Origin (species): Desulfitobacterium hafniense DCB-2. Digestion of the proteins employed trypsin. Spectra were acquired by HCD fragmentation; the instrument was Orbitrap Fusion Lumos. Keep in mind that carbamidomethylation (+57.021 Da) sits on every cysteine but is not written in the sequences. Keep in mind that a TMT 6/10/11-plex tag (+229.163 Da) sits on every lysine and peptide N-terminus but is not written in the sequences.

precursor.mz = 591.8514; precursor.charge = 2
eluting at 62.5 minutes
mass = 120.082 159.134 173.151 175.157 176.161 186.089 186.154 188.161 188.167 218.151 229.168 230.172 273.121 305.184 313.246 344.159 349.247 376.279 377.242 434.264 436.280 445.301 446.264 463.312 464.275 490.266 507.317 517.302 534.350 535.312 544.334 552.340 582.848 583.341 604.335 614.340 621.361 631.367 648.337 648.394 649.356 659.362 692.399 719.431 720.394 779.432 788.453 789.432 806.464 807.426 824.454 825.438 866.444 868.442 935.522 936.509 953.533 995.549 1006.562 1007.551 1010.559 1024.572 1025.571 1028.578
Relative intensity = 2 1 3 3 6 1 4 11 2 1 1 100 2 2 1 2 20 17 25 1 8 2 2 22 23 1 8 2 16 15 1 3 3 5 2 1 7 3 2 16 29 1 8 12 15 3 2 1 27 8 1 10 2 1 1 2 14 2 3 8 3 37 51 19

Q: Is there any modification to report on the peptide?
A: No reportable modification.

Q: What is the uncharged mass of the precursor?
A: (m/z − 1.00728) × 2 = 1181.688 Da.

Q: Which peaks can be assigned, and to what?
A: whole tag 230.172; b4 649.356; y6 806.464; b1 377.242; b2 464.275; y2 463.312; a1 349.247; y1 376.279; y4 648.394; y3 534.350; b3 535.312; b5 720.394; y5 719.431; a2 436.280; a3 507.317; a5 692.399; b6 807.426; a4 621.361; p-NH3^2+ 583.341; p-H2O^2+ 582.848; a6 779.432; y4-NH3 631.367; b2-H2O 446.264; internal SAN 273.121; imm(F) 120.082; b3-H2O 517.302; internal SANA 344.159; y6-H2O 788.453; y2-H2O 445.301; internal AN 186.089; y6-NH3 789.432

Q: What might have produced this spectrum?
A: FSANASK, 99%

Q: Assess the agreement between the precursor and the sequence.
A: Error +6.1 ppm vs. calculated m/z 591.8478.

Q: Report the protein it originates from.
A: ABC transporter related (Dhaf_1560, B8FP85), residues 296 to 302.

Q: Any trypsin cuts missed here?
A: None present.